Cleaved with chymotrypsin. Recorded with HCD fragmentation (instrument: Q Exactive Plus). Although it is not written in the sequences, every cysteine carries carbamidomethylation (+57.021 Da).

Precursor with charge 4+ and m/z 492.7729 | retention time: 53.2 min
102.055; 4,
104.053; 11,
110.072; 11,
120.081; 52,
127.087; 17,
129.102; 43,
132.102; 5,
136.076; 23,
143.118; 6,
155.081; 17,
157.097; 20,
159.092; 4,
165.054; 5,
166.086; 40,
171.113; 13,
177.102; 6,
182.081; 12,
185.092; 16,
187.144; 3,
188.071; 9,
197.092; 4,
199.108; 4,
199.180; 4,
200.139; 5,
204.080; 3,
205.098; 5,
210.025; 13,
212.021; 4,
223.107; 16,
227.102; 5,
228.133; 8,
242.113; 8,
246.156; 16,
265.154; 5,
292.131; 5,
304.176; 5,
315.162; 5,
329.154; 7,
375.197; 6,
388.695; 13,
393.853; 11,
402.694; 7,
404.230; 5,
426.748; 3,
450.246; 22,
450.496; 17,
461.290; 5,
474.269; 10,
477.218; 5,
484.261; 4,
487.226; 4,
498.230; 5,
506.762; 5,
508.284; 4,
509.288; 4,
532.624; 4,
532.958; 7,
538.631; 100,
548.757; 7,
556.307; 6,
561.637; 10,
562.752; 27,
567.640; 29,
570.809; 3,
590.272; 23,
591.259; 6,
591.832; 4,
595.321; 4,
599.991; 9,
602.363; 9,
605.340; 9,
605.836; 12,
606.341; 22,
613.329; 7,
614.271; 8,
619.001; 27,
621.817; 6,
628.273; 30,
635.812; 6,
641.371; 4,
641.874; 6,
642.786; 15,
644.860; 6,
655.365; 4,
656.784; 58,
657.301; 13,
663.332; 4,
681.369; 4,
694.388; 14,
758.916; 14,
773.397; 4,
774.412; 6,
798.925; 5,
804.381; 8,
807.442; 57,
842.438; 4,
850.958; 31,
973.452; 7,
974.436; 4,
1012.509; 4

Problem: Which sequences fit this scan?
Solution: IGPSPEVVRKMGDKVEAR
Assignment confidence: 0.99

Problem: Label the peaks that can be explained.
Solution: 102.055 = E immonium; 104.053 = M immonium; 143.118 = a2; 171.113 = b2; 242.113 = internal GPS; 246.156 = y2; 375.197 = y3; 450.246 = y16⁴⁺; 450.496 = y16⁴⁺ iso1; 474.269 = y4; 538.631 = y14³⁺; 567.640 = y15³⁺; 595.321 = y10²⁺; 599.991 = y16³⁺; 602.363 = y5; 619.001 = y17³⁺; 644.860 = y11²⁺; 694.388 = y12²⁺; 758.916 = y13²⁺; 774.412 = y7; 798.925 = y14-NH3²⁺; 807.442 = y14²⁺; 842.438 = y15-NH3²⁺; 850.958 = y15²⁺